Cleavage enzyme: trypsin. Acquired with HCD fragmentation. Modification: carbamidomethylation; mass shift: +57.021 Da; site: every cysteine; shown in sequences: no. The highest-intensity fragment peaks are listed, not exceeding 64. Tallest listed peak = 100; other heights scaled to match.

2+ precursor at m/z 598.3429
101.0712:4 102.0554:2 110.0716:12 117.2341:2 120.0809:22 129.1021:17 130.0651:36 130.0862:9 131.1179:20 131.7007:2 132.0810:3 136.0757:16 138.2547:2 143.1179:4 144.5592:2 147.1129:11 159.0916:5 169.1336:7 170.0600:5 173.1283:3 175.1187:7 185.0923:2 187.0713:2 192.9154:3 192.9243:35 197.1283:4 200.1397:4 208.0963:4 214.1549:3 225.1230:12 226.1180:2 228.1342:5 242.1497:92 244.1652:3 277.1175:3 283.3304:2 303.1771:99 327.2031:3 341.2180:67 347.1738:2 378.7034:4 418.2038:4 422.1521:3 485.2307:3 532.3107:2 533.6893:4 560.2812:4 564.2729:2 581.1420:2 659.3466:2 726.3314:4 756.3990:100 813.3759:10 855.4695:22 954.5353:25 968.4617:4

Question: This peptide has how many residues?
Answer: 11 residues long.

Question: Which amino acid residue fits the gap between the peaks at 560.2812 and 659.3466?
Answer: gap=99.0654; residue=valine (V); residue mass=99.0684

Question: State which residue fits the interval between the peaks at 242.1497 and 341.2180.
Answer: They sit 99.0683 apart, and that matches valine (V) (residue mass 99.0684).

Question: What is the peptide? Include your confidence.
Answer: LQVVPVAAN[+0.9840]QR, confident

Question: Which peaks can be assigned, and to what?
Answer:
y7 756.3990
y2 303.1771
b2 242.1497
b3 341.2180
y9 954.5353
y8 855.4695
b2-NH3 225.1230
y1 175.1187
int(VP-CO) 169.1336
int(QV) 228.1342
y7^2+ 378.7034
y3 418.2038
immonium Q 101.0712
y5 560.2812
int(QV-CO) 200.1397
int(VP) 197.1283
a2 214.1549
int(QVV) 327.2031
y6 659.3466
int(AN[+0.9840]) 187.0713

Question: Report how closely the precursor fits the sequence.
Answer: Compared with the calculated m/z (598.3433), the error amounts to -0.7 ppm.

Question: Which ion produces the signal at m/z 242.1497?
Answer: m/z 242.1497 is labelled b2, which refers to the first 2 residues (LQ), charge 1+.

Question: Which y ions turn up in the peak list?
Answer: y1, y2, y3, y5, y6, y7, y8 and y9.

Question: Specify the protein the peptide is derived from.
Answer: Tenascin-X (TNXB, P22105), residues 3396 to 3406.